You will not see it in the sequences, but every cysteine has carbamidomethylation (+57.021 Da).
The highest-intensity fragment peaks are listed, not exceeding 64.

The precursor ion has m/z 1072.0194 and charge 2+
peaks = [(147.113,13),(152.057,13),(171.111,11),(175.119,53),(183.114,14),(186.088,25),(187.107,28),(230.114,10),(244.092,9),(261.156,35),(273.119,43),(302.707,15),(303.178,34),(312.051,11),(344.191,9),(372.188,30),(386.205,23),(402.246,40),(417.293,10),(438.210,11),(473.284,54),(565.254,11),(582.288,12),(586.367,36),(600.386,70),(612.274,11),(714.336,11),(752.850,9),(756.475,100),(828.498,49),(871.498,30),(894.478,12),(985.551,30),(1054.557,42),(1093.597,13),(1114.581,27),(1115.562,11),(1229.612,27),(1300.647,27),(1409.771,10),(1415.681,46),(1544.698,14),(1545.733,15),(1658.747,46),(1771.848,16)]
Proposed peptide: VSGQLNEDADENN[Deamidated]GLLAVQR - 99%
PTMs: deamidation on N13
Chemical formula: C87H143N27O36
Calculated mass: 2142.0189 Da
Error: +2.5 ppm
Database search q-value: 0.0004
Observed mass: 2142.024 Da
Residues whose order the peaks leave open: V1-S2, G3-Q4, N6-E7, G14-L15
Labelled peaks: 171.11 [int(GL)], 175.12 [y1+], 186.09 [int(GQ)], 187.11 [b2+], 244.09 [int(NE)], 273.12 [int(SGQ)], 303.18 [y2+], 344.19 [a4+], 372.19 [b4+], 386.21 [int(SGQL)], 402.25 [y3+], 473.28 [y4+], 582.29 [b6-NH3+], 586.37 [y5+], 756.48 [y7+], 871.50 [y8+], 985.55 [y9+], 1114.58 [y10+], 1229.61 [y11+], 1300.65 [y12+], 1415.68 [y13+], 1658.75 [y15+], 1771.85 [y16+]

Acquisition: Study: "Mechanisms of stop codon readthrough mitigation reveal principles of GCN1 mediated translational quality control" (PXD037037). Species in the dataset: Caenorhabditis elegans and Homo sapiens. The enzyme used for digestion was trypsin. Tandem mass spectra were obtained on Q Exactive HF by means of HCD fragmentation.